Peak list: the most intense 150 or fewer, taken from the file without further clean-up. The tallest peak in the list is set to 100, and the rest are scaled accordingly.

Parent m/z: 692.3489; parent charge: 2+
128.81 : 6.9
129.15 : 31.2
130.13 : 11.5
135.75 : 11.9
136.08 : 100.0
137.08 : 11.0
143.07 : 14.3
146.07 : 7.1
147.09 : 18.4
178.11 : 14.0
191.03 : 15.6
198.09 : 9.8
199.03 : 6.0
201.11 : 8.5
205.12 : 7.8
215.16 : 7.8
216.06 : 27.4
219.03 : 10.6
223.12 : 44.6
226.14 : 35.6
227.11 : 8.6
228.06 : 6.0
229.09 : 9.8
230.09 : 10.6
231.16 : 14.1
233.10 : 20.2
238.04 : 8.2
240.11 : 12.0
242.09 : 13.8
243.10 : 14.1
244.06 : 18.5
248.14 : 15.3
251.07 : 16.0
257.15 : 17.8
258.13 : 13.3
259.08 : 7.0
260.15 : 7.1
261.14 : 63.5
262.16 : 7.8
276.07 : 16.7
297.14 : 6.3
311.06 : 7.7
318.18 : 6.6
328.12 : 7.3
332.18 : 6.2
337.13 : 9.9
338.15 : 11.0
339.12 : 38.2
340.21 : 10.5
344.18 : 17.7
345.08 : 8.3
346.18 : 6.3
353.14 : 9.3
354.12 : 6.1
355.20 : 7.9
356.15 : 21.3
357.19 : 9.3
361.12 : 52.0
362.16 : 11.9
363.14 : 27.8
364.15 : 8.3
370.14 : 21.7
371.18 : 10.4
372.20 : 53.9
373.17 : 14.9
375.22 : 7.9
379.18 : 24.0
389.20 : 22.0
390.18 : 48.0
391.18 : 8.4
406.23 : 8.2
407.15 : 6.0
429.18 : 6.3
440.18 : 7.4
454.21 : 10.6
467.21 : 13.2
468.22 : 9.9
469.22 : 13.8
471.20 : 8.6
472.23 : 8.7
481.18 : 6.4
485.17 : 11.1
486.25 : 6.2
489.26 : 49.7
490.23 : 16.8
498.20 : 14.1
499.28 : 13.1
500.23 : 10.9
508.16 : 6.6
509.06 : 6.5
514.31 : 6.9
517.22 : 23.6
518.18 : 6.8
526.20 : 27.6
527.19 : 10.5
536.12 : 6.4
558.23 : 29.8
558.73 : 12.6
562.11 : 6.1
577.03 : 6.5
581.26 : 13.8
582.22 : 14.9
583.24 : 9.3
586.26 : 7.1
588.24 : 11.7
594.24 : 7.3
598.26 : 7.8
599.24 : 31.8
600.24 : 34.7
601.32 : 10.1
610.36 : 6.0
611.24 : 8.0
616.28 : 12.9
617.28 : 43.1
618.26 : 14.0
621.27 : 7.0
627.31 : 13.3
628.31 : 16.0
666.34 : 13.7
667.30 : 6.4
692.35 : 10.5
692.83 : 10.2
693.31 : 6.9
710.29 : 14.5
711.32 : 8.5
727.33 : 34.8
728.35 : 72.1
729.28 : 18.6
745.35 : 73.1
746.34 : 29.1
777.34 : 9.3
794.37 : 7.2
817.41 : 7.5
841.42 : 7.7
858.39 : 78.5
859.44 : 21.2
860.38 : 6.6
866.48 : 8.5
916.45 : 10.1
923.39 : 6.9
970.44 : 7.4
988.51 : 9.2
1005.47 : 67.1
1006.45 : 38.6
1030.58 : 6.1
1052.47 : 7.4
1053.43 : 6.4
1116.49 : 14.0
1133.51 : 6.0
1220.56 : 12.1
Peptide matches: {"YSQFIQQVENK": "99%"}
PTMs: none | Precursor error: +0.2 ppm | Bond coverage: 10 of 10 | Protein: ATP-dependent zinc metalloprotease FtsH (ftsH, Q10Y67)
Peak assignments: 147.09 y1, 261.14 y2, 390.18 y3, 489.26 y4, 617.28 y5, 745.35 y6, 858.39 y7, 1005.47 y8, 1133.51 y9, 1220.56 y10, 251.07 b2, 379.18 b3, 526.20 b4, 129.15 y1-H2O, 243.10 y2-H2O, 244.06 y2-NH3, 372.20 y3-H2O, 471.20 y4-H2O, 472.23 y4-NH3, 728.35 y6-NH3, 841.42 y7-NH3, 988.51 y8-NH3, 1116.49 y9-NH3, 233.10 b2-H2O, 361.12 b3-H2O, 508.16 b4-H2O, 621.27 b5-H2O, 223.12 a2, 498.20 a4, 391.18 y3 iso1, 490.23 y4 iso1, 527.19 b4 iso1, 618.26 y5 iso1, 729.28 y6-NH3 iso1, 746.34 y6 iso1, 859.44 y7 iso1, 1006.45 y8 iso1

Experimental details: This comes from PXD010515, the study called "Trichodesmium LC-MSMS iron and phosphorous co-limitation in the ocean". The sample comes from Trichodesmium erythraeum IMS101. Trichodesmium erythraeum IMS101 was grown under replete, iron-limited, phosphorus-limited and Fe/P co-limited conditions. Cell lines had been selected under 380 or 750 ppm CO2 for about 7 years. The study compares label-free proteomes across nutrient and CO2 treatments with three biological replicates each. Recorded for this sample: strain: IMS101. The digesting enzyme was trypsin. Tandem mass spectra were obtained on Orbitrap Fusion. Fragment tolerance: 0.5 m/z.